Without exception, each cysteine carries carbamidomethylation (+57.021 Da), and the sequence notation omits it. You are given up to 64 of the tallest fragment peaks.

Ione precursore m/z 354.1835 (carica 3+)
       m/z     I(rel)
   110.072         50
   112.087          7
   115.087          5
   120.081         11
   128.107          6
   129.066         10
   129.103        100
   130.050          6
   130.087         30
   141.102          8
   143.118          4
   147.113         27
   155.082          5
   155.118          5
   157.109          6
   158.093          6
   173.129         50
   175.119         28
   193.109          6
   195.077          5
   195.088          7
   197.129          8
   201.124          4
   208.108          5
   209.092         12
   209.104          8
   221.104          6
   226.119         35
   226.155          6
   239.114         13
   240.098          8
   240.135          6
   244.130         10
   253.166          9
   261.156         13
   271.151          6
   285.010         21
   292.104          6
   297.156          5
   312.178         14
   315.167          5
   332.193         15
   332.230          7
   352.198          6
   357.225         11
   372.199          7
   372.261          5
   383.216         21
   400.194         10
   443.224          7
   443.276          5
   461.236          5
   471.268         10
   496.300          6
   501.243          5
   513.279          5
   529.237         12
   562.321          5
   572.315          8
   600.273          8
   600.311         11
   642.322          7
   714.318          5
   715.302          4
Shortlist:
1. SLRNEEANK [good]
Modified residues: none
Elemental formula: C42H73N15O17
Monoisotopic mass: 1059.5309 Da
Precursor error: -2.1 ppm
Share of listed intensity explained: 45%
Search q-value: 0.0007
Organism: Mus musculus
Residues the ladder does not order: S1-L2
Ion assignments: 129.103 = y1-H2O, 173.129 = a2, 130.087 = y1-NH3, 147.113 = y1, 332.193 = y3, 261.156 = y2, 529.237 = int RNEE, 357.225 = b3, 600.311 = b5, 400.194 = int RNE, 471.268 = b4, 244.130 = y2-NH3, 572.315 = a5, 112.087 = R-NH3 immonium, 443.224 = y4-H2O, 513.279 = int LRNE, 461.236 = y4, 315.167 = y3-NH3, 443.276 = a4, 201.124 = b2

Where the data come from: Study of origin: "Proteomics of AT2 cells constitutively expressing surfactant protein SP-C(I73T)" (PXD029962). Source species: Mus musculus. The sample: strain: C57BL/6J; material: isolated lung alveolar type 2 cells; genotype: wild type (WT/CreERT). Protease for the digest: trypsin. The mass spectrometer used was Q Exactive HF, with HCD as the fragmentation method.